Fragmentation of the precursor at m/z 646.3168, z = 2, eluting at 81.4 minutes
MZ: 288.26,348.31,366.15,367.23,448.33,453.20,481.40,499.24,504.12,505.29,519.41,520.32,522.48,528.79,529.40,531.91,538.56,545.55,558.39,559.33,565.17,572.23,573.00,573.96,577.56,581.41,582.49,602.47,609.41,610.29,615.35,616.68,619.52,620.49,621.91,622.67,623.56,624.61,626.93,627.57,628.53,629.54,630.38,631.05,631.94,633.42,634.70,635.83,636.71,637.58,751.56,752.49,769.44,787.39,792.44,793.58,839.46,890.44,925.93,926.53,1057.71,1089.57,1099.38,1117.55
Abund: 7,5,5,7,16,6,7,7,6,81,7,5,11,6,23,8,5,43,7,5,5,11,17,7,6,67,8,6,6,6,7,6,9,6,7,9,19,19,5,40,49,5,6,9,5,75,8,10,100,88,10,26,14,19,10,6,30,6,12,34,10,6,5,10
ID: FSMSSLQGC(cam)IR(+6)
Match confidence: 98%
Elemental formula: C47[13C]6H88N16O17S2
Monoisotopic mass: 1290.6156 Da
Matched intensity: 14%
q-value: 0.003
Taxon: Saccharomyces cerevisiae
Measured neutral mass: 1290.619 Da
Stretches of unproven order: L6-R11
Annotation: 926.53: y(8), 839.46: y(7), 752.49: y(6), 529.40: y(9) 2+, 573.00: y(10) 2+, 1057.71: y(9), 453.20: b(4), 366.15: b(3), 348.31: b(3)-H2O

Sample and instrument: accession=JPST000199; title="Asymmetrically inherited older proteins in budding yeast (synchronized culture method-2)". The sample was sourced from Saccharomyces cerevisiae. Sample details: run type: fraction series; material: daughter cells; time: one synchronized cell cycle from virgin G1 cells; fraction: 21. enzyme=trypsin. The peptides were measured on LTQ Orbitrap. The fragment scans are low resolution (about ±0.5 m/z).